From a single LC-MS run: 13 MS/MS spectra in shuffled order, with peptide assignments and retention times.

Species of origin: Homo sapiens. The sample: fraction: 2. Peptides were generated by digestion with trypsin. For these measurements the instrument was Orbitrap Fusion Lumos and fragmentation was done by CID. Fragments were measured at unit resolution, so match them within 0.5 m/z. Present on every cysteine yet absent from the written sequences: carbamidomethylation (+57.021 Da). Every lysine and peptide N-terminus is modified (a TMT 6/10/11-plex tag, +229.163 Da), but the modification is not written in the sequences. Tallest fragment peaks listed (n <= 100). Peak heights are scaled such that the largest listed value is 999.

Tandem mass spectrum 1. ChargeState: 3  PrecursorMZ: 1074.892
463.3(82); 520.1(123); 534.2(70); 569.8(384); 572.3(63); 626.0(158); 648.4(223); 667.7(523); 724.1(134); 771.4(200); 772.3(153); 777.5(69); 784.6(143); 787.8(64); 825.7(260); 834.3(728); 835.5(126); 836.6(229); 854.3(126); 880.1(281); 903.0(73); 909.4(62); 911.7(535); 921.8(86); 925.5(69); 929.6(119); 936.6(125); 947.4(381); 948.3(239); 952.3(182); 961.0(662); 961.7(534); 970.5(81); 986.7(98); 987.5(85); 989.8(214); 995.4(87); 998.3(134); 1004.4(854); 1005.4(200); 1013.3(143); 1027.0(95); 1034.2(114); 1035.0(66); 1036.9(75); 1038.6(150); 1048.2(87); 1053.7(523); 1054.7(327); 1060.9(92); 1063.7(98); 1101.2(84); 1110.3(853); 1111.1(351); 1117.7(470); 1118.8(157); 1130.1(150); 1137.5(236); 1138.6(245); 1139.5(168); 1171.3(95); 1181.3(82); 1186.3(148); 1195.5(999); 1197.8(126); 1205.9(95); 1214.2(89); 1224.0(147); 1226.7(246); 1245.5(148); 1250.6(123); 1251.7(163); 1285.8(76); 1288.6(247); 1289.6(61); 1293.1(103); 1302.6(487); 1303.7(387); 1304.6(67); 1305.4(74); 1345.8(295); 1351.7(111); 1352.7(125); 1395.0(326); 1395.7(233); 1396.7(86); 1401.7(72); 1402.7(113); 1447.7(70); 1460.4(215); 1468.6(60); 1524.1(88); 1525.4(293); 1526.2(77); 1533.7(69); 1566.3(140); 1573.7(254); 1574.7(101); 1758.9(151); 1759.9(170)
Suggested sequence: SHSTEPGLVLTLGQGDVGQLGLGENVMER
Chance of being right: 99%
Peak assignments: 1195.5 is b22^2 | 1004.4 is y9 | 1110.3 is b20^2 | 834.3 is y7 | 961.0 is b17^2 | 911.7 is b16^2 | 1053.7 is b19^2 | 1302.6 is y12 | 1117.7 is y10 | 1303.7 is y12 M+1 | 569.8 is b9^2 | 947.4 is y8 | 1395.0 is b26^2 | 880.1 is y17^2 | 825.7 is b14^2 | 1573.7 is y15 | 1288.6 is b24^2 | 1226.7 is y24^2 | 1138.6 is b21^2 | 948.3 is y8 M+1 | 1137.5 is b9 | 648.4 is y5 | 1460.4 is b27^2 | 989.8 is b18^2 | 771.4 is b5 | 1005.4 is y9 M+1 | 1759.9 is y17 M+1 | 626.0 is b10^2 | 1118.8 is y10 M+1 | 1758.9 is y17 | 1038.6 is b8 | 1245.5 is y11 | 835.5 is y7 M+1 | 854.3 is b15^2 | 936.6 is y18^2 | 1250.6 is b10 | 1351.7 is b11 | 1574.7 is y15 M+1 | 1101.2 is b20-H2O^2 | 463.3 is b7^2 | 1401.7 is y13 | 1447.7 is b12-NH3 | 534.2 is y4 | 925.5 is b7 | 787.8 is y15^2
RT (min): 117.3

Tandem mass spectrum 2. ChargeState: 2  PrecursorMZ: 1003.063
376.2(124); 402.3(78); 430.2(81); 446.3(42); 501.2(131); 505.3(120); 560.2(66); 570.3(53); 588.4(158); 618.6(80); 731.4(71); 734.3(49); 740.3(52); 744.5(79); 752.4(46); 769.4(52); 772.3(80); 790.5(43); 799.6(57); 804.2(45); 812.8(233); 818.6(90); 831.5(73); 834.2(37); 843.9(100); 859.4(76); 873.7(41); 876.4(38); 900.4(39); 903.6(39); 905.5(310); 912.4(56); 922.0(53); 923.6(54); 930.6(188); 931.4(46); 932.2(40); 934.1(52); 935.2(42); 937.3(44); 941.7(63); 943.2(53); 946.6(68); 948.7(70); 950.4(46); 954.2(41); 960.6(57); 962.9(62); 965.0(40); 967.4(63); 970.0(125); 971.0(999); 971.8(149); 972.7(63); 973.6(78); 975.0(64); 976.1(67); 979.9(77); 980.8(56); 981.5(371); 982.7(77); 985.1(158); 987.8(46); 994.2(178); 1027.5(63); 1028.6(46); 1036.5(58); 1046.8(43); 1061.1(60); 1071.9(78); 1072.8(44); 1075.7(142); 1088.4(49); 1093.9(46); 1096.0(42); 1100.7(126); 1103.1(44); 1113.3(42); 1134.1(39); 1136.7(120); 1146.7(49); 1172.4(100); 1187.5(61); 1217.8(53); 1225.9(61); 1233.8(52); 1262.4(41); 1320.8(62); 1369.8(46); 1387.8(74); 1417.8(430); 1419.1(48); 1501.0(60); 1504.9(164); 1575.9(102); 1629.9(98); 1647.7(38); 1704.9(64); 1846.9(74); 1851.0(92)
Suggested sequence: AEASPSSAAVSSLIEK
Chance of being right: 99%
Peak assignments: 1417.8 is y12 | 905.5 is y6 | 930.6 is b8 | 994.2 is precursor-H2O^2 | 1504.9 is y13 | 588.4 is b4 | 1075.7 is y8 | 501.2 is b3 | 1100.7 is b10 | 376.2 is y1 | 505.3 is y2 | 1575.9 is y14 | 843.9 is y15-H2O^2 | 1629.9 is b15 | 818.6 is y5 | 430.2 is b2 | 772.3 is b6 | 618.6 is y3 | 744.5 is a6 | 402.3 is a2 | 859.4 is b7 | 1387.8 is b13 | 831.5 is a7 | 731.4 is y4 | 1704.9 is y15 | 1320.8 is y11 | 1187.5 is b11 | 1501.0 is b14 | 912.4 is b8-H2O | 570.3 is b4-H2O | 1233.8 is y10 | 1146.7 is y9 | 931.4 is b8 M+1 | 1369.8 is b13-H2O
RT (min): 87.2

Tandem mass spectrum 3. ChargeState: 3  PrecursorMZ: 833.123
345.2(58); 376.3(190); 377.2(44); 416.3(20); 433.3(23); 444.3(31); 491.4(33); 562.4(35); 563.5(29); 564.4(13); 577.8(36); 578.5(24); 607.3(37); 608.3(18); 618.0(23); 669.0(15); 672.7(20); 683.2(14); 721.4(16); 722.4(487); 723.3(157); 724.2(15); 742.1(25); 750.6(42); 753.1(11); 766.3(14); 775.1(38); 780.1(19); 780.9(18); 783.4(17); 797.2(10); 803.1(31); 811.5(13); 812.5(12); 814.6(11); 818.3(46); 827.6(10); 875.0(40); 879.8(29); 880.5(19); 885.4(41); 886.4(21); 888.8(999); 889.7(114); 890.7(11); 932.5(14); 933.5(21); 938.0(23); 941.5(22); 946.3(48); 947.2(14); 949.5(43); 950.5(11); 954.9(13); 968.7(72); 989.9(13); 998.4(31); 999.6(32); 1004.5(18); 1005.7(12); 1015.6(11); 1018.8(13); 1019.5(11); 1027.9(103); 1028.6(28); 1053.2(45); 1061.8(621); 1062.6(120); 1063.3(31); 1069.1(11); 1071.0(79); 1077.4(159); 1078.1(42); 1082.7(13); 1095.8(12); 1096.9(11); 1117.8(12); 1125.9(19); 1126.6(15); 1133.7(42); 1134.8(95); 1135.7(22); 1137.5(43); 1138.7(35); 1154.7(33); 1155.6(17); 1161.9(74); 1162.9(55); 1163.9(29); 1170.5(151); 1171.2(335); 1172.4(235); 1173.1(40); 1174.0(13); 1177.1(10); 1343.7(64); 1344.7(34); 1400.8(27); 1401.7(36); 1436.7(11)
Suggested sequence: DVYDYLRPIALNLCADK
Chance of being right: 99%
Peak assignments: 888.8 is y13^2 or b13^2 | 1061.8 is b16^2 | 722.4 is y4 or b4 | 376.3 is y1 | 1077.4 is y16^2 | 1062.6 is y7 | 1027.9 is y15^2 | 968.7 is b14^2 | 1343.7 is y10 | 345.2 is b1 | 377.2 is y1 M+1 | 949.5 is y6 | 750.6 is y11^2 | 1133.7 is y8 | 885.4 is b5 | 775.1 is b11^2 | 607.3 is b3 | 577.8 is b7^2 | 562.4 is y3 | 1344.7 is y10 M+1 | 1154.7 is b7 | 491.4 is y2 | 444.3 is b2 | 998.4 is b6 | 886.4 is b5 M+1 | 608.3 is b3 M+1 | 1155.6 is b7 M+1 | 950.5 is y6 M+1
RT (min): 131.7

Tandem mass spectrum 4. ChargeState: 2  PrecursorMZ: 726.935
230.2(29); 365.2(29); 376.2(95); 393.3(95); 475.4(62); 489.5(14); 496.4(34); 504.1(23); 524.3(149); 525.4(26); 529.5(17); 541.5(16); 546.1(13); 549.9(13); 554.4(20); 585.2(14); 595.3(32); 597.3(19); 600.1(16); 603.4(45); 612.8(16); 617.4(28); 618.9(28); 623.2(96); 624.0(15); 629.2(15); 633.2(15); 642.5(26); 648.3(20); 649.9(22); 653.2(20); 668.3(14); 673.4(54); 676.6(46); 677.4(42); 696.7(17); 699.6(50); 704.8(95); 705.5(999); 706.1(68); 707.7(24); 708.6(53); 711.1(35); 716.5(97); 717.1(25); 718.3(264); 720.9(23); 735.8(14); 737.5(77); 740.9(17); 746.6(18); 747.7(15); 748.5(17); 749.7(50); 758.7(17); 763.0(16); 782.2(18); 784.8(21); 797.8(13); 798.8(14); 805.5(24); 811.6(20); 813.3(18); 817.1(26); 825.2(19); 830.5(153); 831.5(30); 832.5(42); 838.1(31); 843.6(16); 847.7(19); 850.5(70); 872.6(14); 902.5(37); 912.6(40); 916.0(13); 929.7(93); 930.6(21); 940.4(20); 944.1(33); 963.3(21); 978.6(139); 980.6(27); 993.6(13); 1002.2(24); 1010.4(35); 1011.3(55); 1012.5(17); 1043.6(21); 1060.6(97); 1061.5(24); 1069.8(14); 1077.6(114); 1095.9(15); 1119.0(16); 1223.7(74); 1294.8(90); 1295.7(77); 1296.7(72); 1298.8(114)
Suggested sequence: YMVNLQVK
Chance of being right: 99%
Peak assignments: 830.5 is y5 | 524.3 is b2 | 978.6 is b6 | 1077.6 is b7 | 716.5 is y4 | 1060.6 is y7 | 623.2 is b3 | 393.3 is b1 | 376.2 is y1 | 929.7 is y6 | 737.5 is b4 | 850.5 is b5 | 475.4 is y2 | 603.4 is y3 | 832.5 is b5-H2O | 912.6 is y6-NH3 | 496.4 is a2 | 595.3 is a3 | 831.5 is y5 M+1 | 365.2 is a1 | 525.4 is b2 M+1 | 1061.5 is y7 M+1 | 1043.6 is y7-NH3 | 930.6 is y6 M+1 | 624.0 is b3 M+1
RT (min): 86.7

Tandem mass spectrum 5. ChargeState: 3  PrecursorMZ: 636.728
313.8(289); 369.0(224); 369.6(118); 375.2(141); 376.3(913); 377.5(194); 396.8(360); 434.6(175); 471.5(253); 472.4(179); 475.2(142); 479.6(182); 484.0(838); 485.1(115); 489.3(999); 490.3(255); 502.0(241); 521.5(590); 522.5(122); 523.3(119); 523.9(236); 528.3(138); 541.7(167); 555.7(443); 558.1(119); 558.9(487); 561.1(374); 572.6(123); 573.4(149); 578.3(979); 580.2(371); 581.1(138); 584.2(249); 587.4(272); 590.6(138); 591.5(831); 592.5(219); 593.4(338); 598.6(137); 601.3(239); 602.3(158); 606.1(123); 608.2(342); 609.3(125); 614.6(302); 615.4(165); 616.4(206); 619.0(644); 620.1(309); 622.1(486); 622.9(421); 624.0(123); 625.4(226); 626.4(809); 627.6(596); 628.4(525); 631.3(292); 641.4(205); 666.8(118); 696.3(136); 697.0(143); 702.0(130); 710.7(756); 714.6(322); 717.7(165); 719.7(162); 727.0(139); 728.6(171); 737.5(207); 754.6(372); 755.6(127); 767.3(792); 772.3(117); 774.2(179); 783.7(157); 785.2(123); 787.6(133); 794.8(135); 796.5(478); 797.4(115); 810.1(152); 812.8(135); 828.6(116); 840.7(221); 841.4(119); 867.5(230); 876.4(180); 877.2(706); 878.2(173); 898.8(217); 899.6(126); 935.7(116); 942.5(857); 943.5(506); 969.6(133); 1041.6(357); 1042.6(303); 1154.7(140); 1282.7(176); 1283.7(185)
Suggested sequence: QLGLSVDVLQHLK
Chance of being right: 99%
Peak assignments: 489.3 is y2 | 578.3 is b9^2 | 376.3 is y1 | 942.5 is b7 | 484.0 is y6^2 | 626.4 is y3 | 767.3 is b12^2 | 710.7 is b11^2 | 521.5 is b8^2 | 943.5 is b7 M+1 | 754.6 is y4 | 1041.6 is b8 | 313.8 is y3^2 | 490.3 is y2 M+1 | 867.5 is y5 | 737.5 is y4-NH3 | 641.4 is b4 | 1282.7 is b10 | 719.7 is y11^2 | 1154.7 is b9 | 528.3 is b3 | 755.6 is y4 M+1
RT (min): 115.5

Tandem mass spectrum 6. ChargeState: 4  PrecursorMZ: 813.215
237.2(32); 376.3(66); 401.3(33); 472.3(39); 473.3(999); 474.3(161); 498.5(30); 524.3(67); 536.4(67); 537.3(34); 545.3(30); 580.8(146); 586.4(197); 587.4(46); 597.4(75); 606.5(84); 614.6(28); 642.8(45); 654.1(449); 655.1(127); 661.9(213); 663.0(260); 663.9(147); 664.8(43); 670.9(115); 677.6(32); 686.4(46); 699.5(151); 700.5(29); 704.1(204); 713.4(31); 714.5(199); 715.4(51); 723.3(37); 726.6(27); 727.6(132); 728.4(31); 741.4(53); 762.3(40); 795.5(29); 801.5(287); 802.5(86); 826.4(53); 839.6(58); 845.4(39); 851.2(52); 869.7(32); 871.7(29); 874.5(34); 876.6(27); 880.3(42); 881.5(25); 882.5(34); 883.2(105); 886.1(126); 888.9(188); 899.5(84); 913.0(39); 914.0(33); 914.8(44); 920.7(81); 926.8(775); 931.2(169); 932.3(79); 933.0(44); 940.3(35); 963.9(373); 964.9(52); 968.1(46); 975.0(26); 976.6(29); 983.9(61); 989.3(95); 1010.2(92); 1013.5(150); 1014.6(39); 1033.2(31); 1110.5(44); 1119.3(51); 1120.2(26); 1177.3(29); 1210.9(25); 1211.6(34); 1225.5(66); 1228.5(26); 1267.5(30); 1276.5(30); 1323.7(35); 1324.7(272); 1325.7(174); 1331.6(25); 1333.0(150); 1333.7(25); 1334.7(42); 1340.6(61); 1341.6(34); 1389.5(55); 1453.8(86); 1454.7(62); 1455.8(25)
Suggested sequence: LNSGISPDPTLPQESISASLNSLLLPK
Chance of being right: 99%
Peak assignments: 473.3 is y2 | 963.9 is y16^2 | 801.5 is b6 | 1324.7 is b11 | 663.0 is b11^2 | 714.5 is b5 | 586.4 is y3 | 1325.7 is b11 M+1 | 931.2 is b16-H2O^2 | 474.3 is y2 M+1 | 699.5 is y4 | 1333.0 is b24^2 | 1013.5 is b8 | 1010.2 is b18-H2O^2 | 802.5 is b6 M+1 | 606.5 is b10^2 | 899.5 is y6 | 376.3 is y1 | 851.2 is y14^2 | 715.4 is b5 M+1 | 587.4 is y3 M+1 | 1014.6 is b8 M+1 | 1211.6 is b10 | 237.2 is y2^2 | 700.5 is y4 M+1
RT (min): 154.8

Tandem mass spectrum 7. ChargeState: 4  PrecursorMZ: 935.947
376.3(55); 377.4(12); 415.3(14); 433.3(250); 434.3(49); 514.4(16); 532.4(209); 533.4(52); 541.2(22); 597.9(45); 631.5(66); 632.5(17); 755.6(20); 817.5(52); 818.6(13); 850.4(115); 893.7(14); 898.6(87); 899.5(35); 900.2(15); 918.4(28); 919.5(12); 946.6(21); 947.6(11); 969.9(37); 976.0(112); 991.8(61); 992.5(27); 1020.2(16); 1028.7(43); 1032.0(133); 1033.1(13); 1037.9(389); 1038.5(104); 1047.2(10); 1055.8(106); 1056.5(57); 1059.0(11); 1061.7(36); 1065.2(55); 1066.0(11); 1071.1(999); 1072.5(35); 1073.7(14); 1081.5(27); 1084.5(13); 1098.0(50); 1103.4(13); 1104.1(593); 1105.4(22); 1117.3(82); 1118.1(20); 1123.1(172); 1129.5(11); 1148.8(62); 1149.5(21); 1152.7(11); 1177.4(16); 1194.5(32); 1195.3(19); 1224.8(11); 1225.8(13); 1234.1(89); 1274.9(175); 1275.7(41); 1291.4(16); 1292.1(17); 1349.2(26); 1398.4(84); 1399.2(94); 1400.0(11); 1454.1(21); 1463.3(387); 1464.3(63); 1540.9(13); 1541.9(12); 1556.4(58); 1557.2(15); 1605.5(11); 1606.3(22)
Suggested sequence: GGAFDGTMNGPFGHGYGEGAGEGIDDVEWVVGK
Chance of being right: 99%
Peak assignments: 433.3 is y2 | 532.4 is y3 | 1055.8 is b20^2 | 898.6 is b16^2 | 1398.4 is b27^2 | 631.5 is y4 | 376.3 is y1 | 533.4 is y3 M+1 | 817.5 is y5 | 434.3 is y2 M+1 | 946.6 is y6 | 632.5 is y4 M+1 | 818.6 is y5 M+1 | 377.4 is y1 M+1 | 947.6 is y6 M+1
RT (min): 128.4

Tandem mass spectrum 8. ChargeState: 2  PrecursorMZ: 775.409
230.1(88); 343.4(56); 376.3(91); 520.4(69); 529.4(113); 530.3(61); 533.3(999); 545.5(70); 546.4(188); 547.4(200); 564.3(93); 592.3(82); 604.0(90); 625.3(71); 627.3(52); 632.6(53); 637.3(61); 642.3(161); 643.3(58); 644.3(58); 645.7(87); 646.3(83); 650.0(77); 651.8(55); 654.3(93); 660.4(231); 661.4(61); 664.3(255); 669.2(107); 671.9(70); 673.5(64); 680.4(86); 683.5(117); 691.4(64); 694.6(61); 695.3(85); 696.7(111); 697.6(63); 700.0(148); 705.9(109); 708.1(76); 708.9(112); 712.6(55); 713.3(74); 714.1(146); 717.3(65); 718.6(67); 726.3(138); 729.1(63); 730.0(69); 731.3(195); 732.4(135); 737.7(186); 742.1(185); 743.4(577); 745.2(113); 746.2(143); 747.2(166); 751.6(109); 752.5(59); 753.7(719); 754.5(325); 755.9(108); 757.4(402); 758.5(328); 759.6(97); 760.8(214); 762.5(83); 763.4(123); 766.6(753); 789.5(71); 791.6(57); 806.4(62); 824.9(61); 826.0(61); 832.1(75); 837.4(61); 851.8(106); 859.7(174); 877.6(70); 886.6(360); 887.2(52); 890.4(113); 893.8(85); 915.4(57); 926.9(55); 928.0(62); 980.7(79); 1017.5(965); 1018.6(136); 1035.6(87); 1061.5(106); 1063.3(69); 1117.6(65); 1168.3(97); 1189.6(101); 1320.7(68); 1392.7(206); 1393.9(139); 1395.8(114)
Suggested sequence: MGDMPEINGK
Chance of being right: 99%
Peak assignments: 533.3 is b3 | 1017.5 is y7 | 766.6 is precursor-H2O^2 | 743.4 is b5-H2O | 886.6 is y6 | 664.3 is b4 | 660.4 is y4 | 547.4 is y3 | 642.3 is y4-H2O | 1018.6 is y7 M+1 | 529.4 is y3-H2O | 890.4 is b6 | 1189.6 is y9 | 376.3 is y1 | 646.3 is b4-H2O | 789.5 is y5 | 1117.6 is b8 | 661.4 is y4 M+1
RT (min): 73.5

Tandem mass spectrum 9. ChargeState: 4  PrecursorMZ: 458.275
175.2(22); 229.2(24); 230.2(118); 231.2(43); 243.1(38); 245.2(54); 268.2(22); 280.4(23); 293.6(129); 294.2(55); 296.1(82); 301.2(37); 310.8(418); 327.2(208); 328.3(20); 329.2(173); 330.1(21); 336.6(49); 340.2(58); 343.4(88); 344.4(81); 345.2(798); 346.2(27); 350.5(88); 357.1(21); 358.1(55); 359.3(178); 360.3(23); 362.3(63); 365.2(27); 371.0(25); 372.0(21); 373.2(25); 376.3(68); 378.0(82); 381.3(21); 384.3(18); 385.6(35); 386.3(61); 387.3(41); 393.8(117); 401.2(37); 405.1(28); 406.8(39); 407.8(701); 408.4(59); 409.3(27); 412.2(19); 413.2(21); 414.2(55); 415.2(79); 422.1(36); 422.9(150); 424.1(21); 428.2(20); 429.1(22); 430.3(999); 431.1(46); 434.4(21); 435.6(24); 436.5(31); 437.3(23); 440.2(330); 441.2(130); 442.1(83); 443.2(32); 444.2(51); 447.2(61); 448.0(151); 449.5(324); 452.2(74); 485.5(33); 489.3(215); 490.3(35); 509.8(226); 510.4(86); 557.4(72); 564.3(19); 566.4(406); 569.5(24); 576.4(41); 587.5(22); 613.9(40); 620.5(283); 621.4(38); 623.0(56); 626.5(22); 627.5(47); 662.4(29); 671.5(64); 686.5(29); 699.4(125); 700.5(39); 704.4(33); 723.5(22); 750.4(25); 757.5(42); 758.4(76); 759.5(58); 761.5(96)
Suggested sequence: CVPLLTGHPHLK
Chance of being right: 98%
Peak assignments: 566.4 is y8^2 | 509.8 is y7^2 | 489.3 is y2 or b2 | 359.3 is y1-NH3 | 699.4 is b4 | 378.0 is y8^3 | 376.3 is y1 | 700.5 is b4 M+1 | 360.3 is y1-NH3 M+1 | 626.5 is y3 | 723.5 is y4
RT (min): 72.8

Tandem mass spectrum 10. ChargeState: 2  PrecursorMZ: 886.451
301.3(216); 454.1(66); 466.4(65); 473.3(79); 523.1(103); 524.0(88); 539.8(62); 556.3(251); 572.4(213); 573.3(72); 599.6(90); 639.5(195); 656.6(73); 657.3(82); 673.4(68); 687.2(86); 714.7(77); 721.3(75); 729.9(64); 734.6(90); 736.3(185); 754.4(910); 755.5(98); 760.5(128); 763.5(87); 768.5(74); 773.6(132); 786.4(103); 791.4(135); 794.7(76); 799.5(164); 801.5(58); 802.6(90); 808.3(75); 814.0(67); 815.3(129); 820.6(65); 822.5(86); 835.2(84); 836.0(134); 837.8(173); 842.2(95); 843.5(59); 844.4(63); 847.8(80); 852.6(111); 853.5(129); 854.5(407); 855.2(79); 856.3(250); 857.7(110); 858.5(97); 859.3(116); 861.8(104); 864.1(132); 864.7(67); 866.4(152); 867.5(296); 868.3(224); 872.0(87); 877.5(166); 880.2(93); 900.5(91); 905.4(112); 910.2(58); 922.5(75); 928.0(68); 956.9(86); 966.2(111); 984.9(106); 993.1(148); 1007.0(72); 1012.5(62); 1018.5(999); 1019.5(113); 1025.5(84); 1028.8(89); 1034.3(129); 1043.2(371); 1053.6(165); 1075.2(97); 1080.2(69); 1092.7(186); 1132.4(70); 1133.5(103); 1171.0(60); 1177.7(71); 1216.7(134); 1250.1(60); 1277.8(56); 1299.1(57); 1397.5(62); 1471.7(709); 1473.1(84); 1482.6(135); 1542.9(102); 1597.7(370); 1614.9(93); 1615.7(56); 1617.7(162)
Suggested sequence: APIQDIWYHEDR
Chance of being right: 99%
Peak assignments: 1018.5 is y7 | 754.4 is b5 | 1471.7 is y11 | 1597.7 is b11 | 867.5 is b6 | 556.3 is y4 | 301.3 is b1 | 639.5 is b4 | 877.5 is precursor-H2O^2 | 1053.6 is b7 | 799.5 is b11^2 | 1482.6 is b10 | 1216.7 is b8 | 1019.5 is y7 M+1 | 905.4 is y6 | 1133.5 is y8 | 755.5 is b5 M+1
RT (min): 79.6

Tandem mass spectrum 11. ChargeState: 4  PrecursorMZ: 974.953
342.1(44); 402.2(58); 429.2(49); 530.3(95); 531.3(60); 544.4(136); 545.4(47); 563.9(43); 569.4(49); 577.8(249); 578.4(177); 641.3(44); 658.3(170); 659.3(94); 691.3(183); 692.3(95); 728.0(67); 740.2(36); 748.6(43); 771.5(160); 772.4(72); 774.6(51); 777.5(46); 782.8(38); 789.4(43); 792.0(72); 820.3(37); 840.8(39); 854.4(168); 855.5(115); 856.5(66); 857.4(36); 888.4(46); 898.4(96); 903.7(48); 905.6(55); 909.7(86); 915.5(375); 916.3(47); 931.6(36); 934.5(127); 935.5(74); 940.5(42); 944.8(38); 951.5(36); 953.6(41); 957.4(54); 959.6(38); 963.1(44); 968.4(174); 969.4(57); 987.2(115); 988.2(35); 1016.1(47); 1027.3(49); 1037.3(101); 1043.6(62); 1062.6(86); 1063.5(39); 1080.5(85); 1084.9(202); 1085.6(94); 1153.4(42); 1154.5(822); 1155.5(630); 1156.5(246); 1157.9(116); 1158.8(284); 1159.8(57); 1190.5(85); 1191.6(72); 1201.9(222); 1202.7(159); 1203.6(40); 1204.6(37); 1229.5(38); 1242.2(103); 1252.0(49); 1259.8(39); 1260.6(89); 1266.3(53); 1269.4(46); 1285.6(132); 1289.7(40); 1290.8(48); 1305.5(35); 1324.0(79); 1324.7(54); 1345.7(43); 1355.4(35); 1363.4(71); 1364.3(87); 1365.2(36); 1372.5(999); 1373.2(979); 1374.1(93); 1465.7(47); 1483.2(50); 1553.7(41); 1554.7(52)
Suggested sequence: AQDFYNWPDESFDEM[Oxidation]DSTLAVQQYIQQNIR
Chance of being right: 99%
Peak assignments: 1372.5 is y23^2 | 1154.5 is b7 | 1155.5 is b7 M+1 | 577.8 is b7^2 | 1201.9 is y20^2 | 1084.9 is y18^2 | 691.3 is b4 | 968.4 is b6 | 658.3 is y5 | 854.4 is b5 | 771.5 is y6 | 544.4 is b3 | 934.5 is y7 | 1157.9 is y19^2 | 855.5 is b5 M+1 | 692.3 is b4 M+1 | 530.3 is y4 | 659.3 is y5 M+1 | 1062.6 is y8 | 1190.5 is y9 | 935.5 is y7 M+1 | 1191.6 is y9 M+1 | 772.4 is y6 M+1 | 402.2 is y3 | 969.4 is b6 M+1 | 1266.3 is y21^2 | 429.2 is b2 | 545.4 is b3 M+1 | 641.3 is y5-NH3 | 940.5 is a6 | 1289.7 is y10 | 1063.5 is y8 M+1 | 951.5 is b6-NH3
RT (min): 143.6

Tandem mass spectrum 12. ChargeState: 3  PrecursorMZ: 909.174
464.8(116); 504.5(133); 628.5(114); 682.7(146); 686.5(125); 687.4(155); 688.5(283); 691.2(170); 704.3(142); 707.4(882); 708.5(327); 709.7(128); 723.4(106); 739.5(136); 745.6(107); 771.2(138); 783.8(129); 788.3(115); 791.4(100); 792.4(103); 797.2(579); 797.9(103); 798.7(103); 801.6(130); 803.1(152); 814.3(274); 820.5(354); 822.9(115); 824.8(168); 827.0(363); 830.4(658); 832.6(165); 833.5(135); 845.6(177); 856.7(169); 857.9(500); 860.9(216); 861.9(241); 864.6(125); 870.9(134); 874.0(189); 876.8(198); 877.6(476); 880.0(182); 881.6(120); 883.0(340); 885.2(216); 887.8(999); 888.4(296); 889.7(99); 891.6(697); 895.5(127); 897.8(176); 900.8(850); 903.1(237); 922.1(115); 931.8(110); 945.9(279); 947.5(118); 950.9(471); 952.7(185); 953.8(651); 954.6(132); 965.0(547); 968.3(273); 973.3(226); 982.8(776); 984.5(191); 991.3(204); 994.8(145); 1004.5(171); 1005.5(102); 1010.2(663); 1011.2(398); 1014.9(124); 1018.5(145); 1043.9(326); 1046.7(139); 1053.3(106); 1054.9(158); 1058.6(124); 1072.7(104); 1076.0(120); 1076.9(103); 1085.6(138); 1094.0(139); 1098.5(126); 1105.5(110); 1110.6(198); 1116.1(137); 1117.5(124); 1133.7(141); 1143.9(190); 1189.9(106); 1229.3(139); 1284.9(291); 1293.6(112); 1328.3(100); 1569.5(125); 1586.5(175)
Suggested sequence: KLSLGQYDNDAGGQLPFSK
Chance of being right: 99%
Peak assignments: 707.4 is y4 | 900.8 is b4 | 1010.2 is b15^2 | 953.8 is b14^2 | 797.2 is b10^2 | 820.5 is y5 | 708.5 is y4 M+1 | 860.9 is b12^2 | 885.2 is y14^2 | 832.6 is b11^2 | 1133.7 is y9 | 1085.6 is b6 | 739.5 is y12^2 or b9^2 | 1058.6 is b16^2 | 889.7 is b13^2
RT (min): 100.0

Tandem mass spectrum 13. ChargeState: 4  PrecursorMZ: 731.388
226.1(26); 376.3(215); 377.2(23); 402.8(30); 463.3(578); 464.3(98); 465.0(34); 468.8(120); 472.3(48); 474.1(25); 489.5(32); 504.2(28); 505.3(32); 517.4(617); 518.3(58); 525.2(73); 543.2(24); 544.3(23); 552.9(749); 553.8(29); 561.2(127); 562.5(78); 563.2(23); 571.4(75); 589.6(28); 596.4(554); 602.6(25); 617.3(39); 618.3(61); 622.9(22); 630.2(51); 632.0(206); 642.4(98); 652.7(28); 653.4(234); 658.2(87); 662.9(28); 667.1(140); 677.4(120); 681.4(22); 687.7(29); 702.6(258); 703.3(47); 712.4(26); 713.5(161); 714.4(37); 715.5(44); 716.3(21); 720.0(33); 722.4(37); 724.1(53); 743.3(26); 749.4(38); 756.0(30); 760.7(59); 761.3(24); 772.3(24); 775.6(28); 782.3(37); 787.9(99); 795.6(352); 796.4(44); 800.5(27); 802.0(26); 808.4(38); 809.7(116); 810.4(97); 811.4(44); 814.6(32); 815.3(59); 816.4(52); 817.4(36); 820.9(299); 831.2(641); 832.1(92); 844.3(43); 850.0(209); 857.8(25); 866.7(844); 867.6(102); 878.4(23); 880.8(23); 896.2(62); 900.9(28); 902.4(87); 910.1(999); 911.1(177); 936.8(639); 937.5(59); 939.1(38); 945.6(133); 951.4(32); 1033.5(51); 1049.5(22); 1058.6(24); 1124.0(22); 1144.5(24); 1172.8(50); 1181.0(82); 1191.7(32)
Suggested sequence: YNTAADALAALVDAAASAPQMDVSK
Chance of being right: 99%
Peak assignments: 910.1 is b17^2 | 866.7 is y15^2 or b16^2 | 552.9 is y8^2 | 831.2 is b15^2 | 517.4 is y7^2 | 463.3 is y2 | 596.4 is y9^2 or b10^2 | 795.6 is b14^2 | 702.6 is b12^2 | 376.3 is y1 | 632.0 is y10^2 | 945.6 is b18^2 | 677.4 is y4 | 468.8 is y6^2 or b7^2 | 809.7 is y14^2 | 464.3 is y2 M+1 | 902.4 is y16^2 | 1181.0 is b22^2 | 1033.5 is y7 | 808.4 is y5 | 377.2 is y1 M+1 | 1049.5 is b8
RT (min): 159.8